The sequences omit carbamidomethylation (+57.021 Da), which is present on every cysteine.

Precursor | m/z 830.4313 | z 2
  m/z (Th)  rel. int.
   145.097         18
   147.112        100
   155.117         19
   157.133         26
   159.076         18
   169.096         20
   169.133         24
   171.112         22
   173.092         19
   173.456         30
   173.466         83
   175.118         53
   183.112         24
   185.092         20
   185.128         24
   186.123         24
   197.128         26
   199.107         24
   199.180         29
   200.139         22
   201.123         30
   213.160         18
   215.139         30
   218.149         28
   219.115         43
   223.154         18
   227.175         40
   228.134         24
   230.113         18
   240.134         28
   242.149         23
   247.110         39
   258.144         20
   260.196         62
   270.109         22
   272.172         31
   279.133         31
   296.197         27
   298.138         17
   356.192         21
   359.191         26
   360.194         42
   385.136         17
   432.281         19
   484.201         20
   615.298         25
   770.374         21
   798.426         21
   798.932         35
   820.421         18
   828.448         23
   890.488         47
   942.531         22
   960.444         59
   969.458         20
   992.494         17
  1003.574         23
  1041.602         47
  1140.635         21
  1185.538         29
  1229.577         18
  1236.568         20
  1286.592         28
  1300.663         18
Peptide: M[Oxidation]VLCHLGSGASVTAIK
Confidence: likely
Runners-up: M[Oxidation]VICHLGSGASVTAIK [unlikely]
The sequence fits with Ile and with Leu.
Explained peaks, assuming the first: y1 (147.112) | b2-CH4SO (183.112) | a2 (219.115) | int LGS-H2O (240.134) | b2 (247.110) | int LGS (258.144) | y2 (260.196) | b3-CH4SO (296.197) | int ASVT (359.191) | b3 (360.194) | y4 (432.281) | b6 (770.374) | parent-CH4SO(2+) (798.426) | parent-CH4SO(2+) 13C (798.932) | y10 (890.488) | y11 (1003.574) | y12 (1140.635) | y13 (1300.663)

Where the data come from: Digestion was done with trypsin. Measured on Orbitrap Fusion (HCD).